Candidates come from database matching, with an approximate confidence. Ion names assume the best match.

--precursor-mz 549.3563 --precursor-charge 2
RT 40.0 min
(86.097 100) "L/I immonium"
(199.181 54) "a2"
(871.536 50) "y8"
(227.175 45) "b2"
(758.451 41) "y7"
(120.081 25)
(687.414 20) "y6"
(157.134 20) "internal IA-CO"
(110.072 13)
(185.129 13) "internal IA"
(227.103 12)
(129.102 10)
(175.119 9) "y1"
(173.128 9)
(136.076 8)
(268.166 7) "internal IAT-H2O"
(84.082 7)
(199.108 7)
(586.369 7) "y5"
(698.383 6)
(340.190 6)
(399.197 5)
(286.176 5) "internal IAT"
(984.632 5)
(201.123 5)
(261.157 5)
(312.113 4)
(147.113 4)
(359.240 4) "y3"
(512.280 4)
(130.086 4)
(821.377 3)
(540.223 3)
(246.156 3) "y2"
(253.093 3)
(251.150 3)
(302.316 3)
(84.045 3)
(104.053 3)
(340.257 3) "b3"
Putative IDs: {"ILIATNIIAR": 0.99}
Mods: none | Elemental formula: C50H92N14O13 | Monoisotopic mass: 1096.6968 Da | Precursor error: +1.1 ppm | Intensity explained: 71% | Bond coverage: 7 of 9 | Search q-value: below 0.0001 | Taxon: Giardia duodenalis | Observed mass: 1096.698 Da | Residues the ladder does not order: N6-I7

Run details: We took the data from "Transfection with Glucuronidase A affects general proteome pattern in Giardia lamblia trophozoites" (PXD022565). Origin (species): Giardia duodenalis assemblage B. Conditions of this sample: strain: WBC6; material: trophozoites; genotype: wild type (untransfected); medium: modified TYI-S-33. Protease: trypsin. Precursors were fragmented using HCD; instrument: Q Exactive HF.